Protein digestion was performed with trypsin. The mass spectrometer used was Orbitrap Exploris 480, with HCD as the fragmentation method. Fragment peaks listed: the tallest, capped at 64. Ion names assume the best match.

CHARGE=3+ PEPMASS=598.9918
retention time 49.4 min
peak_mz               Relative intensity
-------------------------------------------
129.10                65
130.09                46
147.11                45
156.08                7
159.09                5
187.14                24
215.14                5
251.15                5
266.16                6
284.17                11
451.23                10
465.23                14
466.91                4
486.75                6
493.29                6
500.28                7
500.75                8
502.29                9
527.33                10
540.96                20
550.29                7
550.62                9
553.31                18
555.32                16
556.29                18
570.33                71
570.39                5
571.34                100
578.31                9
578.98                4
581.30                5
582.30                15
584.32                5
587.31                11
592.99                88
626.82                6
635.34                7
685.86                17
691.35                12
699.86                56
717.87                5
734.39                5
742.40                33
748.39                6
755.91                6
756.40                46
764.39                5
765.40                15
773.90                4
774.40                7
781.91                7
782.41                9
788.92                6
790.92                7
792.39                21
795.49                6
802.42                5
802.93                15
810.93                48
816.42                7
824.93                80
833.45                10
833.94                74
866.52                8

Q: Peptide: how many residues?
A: 14 residues long.

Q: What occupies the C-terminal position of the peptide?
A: Lysine (K)

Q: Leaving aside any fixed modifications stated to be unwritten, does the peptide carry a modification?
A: None.

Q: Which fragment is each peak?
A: precursor-H2O^3 592.99, b13^2 824.93, y1-H2O 129.10, b11^2 699.86, y1-NH3 130.09, b12^2 756.40, y1 147.11, a2 187.14, b6 792.39, b7^2 465.23, b11-NH3^2 691.35, y2 284.17, int(EHAL) 451.23, y8^2 502.29, y12-NH3^2 782.41, b8^2 500.75, y7 866.52, y12^2 790.92, b10^2 635.34, b4 500.28, y12-H2O^2 781.91, b13-NH3^2 816.42, b10-NH3^2 626.82, y8-H2O^2 493.29, y2-H2O 266.16, y6 795.49, int(IH) 251.15, b2 215.14, a6 764.39

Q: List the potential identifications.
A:
1) TLERYEHALREIHK - 99%

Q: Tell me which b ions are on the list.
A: b2, b4, b6, b7, b8, b10, b11, b12 and b13.

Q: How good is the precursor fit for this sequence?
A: By calculation the m/z is 598.9918, which means an error of -0.1 ppm.